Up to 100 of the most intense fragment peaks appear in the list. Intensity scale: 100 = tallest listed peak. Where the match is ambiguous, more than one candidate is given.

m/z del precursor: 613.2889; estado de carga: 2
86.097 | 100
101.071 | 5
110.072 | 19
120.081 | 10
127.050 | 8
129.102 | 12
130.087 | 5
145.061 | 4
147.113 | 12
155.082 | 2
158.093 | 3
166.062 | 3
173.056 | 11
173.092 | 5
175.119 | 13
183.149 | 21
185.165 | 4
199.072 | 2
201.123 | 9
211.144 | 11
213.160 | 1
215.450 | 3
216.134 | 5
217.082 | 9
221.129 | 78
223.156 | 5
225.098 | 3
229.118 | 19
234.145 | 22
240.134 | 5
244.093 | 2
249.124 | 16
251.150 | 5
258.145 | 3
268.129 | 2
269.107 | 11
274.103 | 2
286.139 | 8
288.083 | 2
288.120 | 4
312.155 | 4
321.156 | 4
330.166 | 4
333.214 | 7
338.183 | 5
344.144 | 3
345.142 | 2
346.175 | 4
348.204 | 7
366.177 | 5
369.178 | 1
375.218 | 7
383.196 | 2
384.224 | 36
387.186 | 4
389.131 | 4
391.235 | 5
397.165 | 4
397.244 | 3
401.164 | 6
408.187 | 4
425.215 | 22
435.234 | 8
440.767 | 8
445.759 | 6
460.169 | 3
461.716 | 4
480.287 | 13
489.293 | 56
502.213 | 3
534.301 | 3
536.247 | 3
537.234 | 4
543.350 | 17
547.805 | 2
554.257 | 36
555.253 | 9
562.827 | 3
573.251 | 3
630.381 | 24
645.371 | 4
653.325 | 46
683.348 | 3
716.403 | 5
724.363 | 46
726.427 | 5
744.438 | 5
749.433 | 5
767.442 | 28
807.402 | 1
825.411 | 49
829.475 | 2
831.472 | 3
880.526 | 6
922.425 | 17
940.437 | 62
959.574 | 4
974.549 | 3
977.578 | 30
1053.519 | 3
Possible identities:
1. GDIDTAVESYR [0.99]
Calculated monoisotopic mass: 1224.5622 Da | Precursor mass error: +0.8 ppm | Explained intensity: 47% | Backbone bonds with an ion: 9 of 10 | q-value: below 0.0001 | From protein: Thioredoxin (FRAAL5903, Q0RDE1) | Position in protein: 156-166 | Precursor neutral mass: 1224.563 Da | Residues whose order the peaks leave open: G1-D2
Matched peaks:
* 86.097 = immonium L/I
* 145.061 = a2
* 155.082 = int TA-H2O
* 158.093 = y1-NH3
* 173.056 = b2
* 173.092 = int TA
* 175.119 = y1
* 199.072 = int DT-H2O
* 201.123 = int DI-CO
* 217.082 = int DT
* 229.118 = int DI
* 258.145 = a3
* 268.129 = b3-H2O
* 286.139 = b3
* 288.120 = int DTA
* 312.155 = int IDT-H2O
* 321.156 = y2-NH3
* 330.166 = int IDT
* 338.183 = y2
* 344.144 = int DID
* 387.186 = int DTAV
* 401.164 = b4
* 408.187 = y3-NH3
* 425.215 = y3
* 461.716 = y8-H2O++
* 502.213 = b5
* 536.247 = y4-H2O
* 537.234 = y4-NH3
* 554.257 = y4
* 573.251 = b6
* 653.325 = y5
* 724.363 = y6
* 807.402 = y7-H2O
* 825.411 = y7
* 922.425 = y8-H2O
* 940.437 = y8
* 1053.519 = y9
Probably mixed in: TFPLHSPIVSK (2+), giving y1 147.113, y2 234.145, b2 249.124, y3 333.214, b3 346.175, y5 543.350, y6 630.381, b6 683.348, y7 767.442, y8 880.526, y9 977.578

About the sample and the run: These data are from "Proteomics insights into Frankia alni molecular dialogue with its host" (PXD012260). The biological material was derived from Frankia alni ACN14a. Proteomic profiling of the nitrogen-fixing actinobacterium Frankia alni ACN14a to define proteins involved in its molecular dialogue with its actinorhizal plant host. Sample conditions: strain: ACN14a. The proteins had been digested by trypsin. Acquisition was done on Q Exactive.